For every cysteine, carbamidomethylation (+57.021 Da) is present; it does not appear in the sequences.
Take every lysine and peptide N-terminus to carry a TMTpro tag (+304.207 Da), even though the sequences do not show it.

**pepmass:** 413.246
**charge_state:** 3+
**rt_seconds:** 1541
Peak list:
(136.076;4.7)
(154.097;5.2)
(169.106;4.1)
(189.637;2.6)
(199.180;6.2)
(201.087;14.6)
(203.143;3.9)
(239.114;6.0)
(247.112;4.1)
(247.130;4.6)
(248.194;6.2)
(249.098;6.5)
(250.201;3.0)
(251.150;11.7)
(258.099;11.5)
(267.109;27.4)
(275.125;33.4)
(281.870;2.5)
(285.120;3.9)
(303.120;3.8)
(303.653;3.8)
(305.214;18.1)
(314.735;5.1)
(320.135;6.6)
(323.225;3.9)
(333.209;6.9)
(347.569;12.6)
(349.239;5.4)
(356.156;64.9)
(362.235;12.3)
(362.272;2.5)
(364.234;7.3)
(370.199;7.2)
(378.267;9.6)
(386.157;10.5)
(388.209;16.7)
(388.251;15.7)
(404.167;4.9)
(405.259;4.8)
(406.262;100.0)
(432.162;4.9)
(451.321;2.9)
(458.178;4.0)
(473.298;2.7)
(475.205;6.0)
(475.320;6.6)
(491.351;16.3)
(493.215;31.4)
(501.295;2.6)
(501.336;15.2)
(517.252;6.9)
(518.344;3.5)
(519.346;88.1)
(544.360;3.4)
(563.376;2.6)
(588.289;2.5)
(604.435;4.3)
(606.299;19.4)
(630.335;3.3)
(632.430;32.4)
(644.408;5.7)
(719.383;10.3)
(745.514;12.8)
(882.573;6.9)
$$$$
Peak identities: 356.156 -> y(3), 493.215 -> y(4), 247.112 -> y(4)++, 606.299 -> y(5), 303.653 -> y(5)++, 719.383 -> y(6), 406.262 -> b(1), 519.346 -> b(2), 632.430 -> b(3), 745.514 -> b(4), 882.573 -> b(5), 201.087 -> y(2)-H2O, 475.205 -> y(4)-H2O, 588.289 -> y(5)-H2O, 501.336 -> b(2)-H2O, 378.267 -> a(1), 491.351 -> a(2), 604.435 -> a(3), 239.114 -> internal-HE-CO, 247.130 -> internal-HH-CO, 249.098 -> internal-HE-H2O, 251.150 -> internal-IH, 267.109 -> internal-HE, 275.125 -> internal-HH, 364.234 -> internal-IIH, 386.157 -> internal-HHE-H2O, 388.209 -> internal-IHH, 404.167 -> internal-HHE, 501.295 -> internal-IIHH, 517.252 -> internal-IHHE, 305.214 -> cleaved tag
Sequence: TIIIHHEA, probability 99%
Modified residues: only the fixed ones
Share of listed intensity explained: 77%
Bond coverage: 5 of 7
Protein: SLIT-ROBO Rho GTPase-activating protein 3 (Srgap3, Q812A2)
Measured neutral mass: 1236.716 Da
Specificity: one end was not made by the enzyme
Order not shown by the fragments: H6-A8

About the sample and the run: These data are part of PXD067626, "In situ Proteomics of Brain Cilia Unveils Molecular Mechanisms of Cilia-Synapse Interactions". The sample was sourced from Mus musculus. Recorded for this sample: extract: streptavidin-enriched biotinylated proteins; fraction: fraction 4. Enzyme: trypsin. Fragmented using HCD.